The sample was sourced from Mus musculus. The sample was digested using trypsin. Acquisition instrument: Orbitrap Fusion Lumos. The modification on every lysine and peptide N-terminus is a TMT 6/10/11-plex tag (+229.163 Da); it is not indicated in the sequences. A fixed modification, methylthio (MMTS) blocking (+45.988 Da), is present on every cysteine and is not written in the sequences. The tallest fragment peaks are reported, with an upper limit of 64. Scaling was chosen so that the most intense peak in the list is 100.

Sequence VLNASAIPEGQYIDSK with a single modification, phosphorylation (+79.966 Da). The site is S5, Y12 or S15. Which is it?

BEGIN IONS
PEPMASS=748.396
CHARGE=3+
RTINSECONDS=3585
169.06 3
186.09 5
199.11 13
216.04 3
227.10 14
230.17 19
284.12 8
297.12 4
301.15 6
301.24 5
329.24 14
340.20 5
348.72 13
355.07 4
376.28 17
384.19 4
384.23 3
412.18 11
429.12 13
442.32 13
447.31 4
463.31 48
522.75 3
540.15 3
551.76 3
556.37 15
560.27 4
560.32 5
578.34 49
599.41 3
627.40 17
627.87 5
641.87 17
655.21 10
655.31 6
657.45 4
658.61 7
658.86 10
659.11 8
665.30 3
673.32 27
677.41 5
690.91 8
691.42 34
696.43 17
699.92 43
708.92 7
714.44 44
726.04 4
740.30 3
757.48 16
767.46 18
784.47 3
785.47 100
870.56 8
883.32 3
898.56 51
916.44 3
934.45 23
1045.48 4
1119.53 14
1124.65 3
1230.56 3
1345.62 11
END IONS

There is a fit between y2 at 463.31, y3 at 578.34 and y4 at 691.42 and Y12, and none between y2 at 463.31, y3 at 578.34 and y4 at 691.42 and S15. Judged by b5 at 714.44, b6 at 785.47 and b7 at 898.56, the fit is to Y12 and not to S5. The site is Y12, that is, VLNASAIPEGQY(ph)IDSK.

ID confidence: 99%
Labelled peaks:
- y1, 376.28
- y2, 463.31
- y3, 578.34
- y4, 691.42
- y5, 934.45
- y7, 1119.53
- y7 2+, 560.27
- y9, 1345.62
- y9 2+, 673.32
- b1, 329.24
- b2, 442.32
- b3, 556.37
- b4, 627.40
- b5, 714.44
- b6, 785.47
- b7, 898.56
- b9, 1124.65
- y3-H2O, 560.32
- y5-H2O, 916.44
- y6-NH3, 1045.48
- y6-H2O 2+, 522.75
- y7-NH3 2+, 551.76
- y8-H2O, 1230.56
- b5-H2O, 696.43
- b6-H2O, 767.46
- a1, 301.24
- a4, 599.41
- a6, 757.48
- a7, 870.56
- int. NA, 186.09
- int. PE-CO, 199.11
- int. PE, 227.10
- int. PEG, 284.12
- int. PEGQ, 412.18
- int. GQY(ph), 429.12
- int. PEGQY(ph), 655.21
- immonium Y(ph), 216.04
- cleaved tag, 230.17